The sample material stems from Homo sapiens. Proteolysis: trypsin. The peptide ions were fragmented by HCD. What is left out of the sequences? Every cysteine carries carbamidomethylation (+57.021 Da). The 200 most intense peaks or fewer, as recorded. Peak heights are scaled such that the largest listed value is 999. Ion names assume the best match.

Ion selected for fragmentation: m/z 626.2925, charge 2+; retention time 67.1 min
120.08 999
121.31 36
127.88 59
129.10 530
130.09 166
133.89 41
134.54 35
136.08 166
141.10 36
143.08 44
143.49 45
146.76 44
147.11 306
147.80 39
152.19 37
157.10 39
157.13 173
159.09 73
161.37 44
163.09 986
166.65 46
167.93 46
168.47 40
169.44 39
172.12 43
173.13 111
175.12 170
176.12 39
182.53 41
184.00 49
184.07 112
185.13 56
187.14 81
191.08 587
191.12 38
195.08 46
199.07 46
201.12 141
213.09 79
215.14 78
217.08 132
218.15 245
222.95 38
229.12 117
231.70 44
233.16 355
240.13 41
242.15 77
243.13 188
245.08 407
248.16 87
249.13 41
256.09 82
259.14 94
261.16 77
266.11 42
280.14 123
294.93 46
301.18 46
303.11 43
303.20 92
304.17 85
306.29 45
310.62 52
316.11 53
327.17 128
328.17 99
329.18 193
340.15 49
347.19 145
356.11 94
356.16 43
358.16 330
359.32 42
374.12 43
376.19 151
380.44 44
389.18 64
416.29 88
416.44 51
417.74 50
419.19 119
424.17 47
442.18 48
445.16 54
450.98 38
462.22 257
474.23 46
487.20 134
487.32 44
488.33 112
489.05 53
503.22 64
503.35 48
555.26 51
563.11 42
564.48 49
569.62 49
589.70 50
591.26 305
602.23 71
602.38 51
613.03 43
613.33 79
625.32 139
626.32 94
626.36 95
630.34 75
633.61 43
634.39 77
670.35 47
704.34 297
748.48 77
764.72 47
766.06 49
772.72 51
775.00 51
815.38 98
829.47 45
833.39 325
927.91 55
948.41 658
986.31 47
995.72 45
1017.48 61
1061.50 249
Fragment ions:
  147.11 y1 +K
  218.15 y2 +A
  347.19 y3 +E
  462.22 y4 +D
  591.26 y5 +E
  704.34 y6 +L
  833.39 y7 +E
  948.41 y8 +D
  1061.50 y9 +L
  191.08 b1 +(carb)-F
  304.17 b2 +L
  419.19 b3 +D
  129.10 y1-18
  130.09 y1-17
  201.12 y2-17
  329.18 y3-18
  815.38 y7-18
  163.09 a1
  215.14 int. EL-28
  217.08 int. DE-28
  229.12 int. LD
  243.13 int. EL
  245.08 int. DE
  316.11 int. DEA
  340.15 int. LDE-18
  356.11 int. EDE-18
  358.16 int. LDE
  374.12 int. EDE
  445.16 int. EDEA
  487.20 int. DELE
  120.08 immonium F
Suggested sequence: (carb)-FLDELEDEAK
Posterior probability: 99%
Alternative assignments: none found
Modifications: carbamylation on the N-terminus
Bond coverage: 9 of 9
Neutral mass: 1250.570 Da